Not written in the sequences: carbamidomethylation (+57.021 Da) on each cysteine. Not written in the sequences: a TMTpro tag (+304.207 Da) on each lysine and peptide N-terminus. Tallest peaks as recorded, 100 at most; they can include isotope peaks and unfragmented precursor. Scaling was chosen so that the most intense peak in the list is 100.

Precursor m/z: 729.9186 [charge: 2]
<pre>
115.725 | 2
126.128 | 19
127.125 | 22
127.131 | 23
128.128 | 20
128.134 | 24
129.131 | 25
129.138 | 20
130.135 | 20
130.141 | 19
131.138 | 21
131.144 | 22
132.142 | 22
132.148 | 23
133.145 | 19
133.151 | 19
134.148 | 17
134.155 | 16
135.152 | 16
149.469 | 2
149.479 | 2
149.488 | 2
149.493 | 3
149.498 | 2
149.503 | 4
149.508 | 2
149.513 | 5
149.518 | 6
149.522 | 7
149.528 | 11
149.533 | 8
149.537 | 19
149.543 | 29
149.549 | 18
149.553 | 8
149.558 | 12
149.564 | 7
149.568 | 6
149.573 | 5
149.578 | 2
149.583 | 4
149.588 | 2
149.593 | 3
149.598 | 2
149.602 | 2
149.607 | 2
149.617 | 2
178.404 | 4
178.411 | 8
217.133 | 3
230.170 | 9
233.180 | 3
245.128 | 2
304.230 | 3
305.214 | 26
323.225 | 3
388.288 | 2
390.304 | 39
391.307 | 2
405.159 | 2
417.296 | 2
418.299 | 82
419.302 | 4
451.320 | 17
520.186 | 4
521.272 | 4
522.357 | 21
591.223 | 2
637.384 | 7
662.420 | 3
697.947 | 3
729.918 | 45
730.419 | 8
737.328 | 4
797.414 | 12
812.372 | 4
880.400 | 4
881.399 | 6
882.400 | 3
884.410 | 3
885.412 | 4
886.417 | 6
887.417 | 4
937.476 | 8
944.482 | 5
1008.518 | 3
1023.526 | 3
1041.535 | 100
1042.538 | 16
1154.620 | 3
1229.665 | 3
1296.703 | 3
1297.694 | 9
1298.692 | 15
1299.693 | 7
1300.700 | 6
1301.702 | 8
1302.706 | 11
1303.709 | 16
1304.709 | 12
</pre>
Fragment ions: 1041.54 (y6), 418.30 (b1), 729.92 (p++), 390.30 (a1), 305.21 (cleaved tag), 129.13 (reporter), 128.13 (reporter), 132.15 (reporter), 127.13 (reporter), 127.13 (reporter), 131.14 (reporter), 132.14 (reporter), 522.36 (y2), 131.14 (reporter), 128.13 (reporter), 130.14 (reporter), 129.14 (reporter), 130.14 (reporter), 126.13 (reporter), 133.15 (reporter), 133.15 (reporter), 134.15 (reporter), 451.32 (y1), 134.16 (reporter), 135.15 (reporter), 1042.54 (y6 iso1), 797.41 (y4), 730.42 (p++ iso1), 937.48 (b5), 637.38 (y3), 944.48 (y5), 419.30 (b1 iso1), 520.19 (PFCD internal), 521.27 (y6++), 1023.53 (y6-H2O), 662.42 (b3), 1008.52 (b6), 217.13 (PF-CO internal), 591.22 (PFCDA internal), 245.13 (PF internal), 391.31 (a1 iso1), 405.16 (PFC internal)
Proposed peptide: IPFCDAK (confidence 99%)
Matched intensity: 69% | Backbone bonds with an ion: 6 of 6 | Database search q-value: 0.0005 | Source protein: Stearoyl-CoA desaturase 5 (SCD5, Q86SK9) | Position in protein: 11-17 | Organism: Homo sapiens | Measured neutral mass: 1457.823 Da

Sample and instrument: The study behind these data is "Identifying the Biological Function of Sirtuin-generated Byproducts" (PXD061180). The sample analysed here came from Homo sapiens. Conditions of this sample: strain: HCT116; material: cell lysate; extract: soluble fraction after 48-58 °C heat gradient; multiplexed treatments: water control, O-acetyl-ADP-ribose, ADP-ribose, nicotinamide, NAD, AMP (1 mM each). Proteolytic enzyme: trypsin. Instrument: Orbitrap Fusion Lumos, HCD.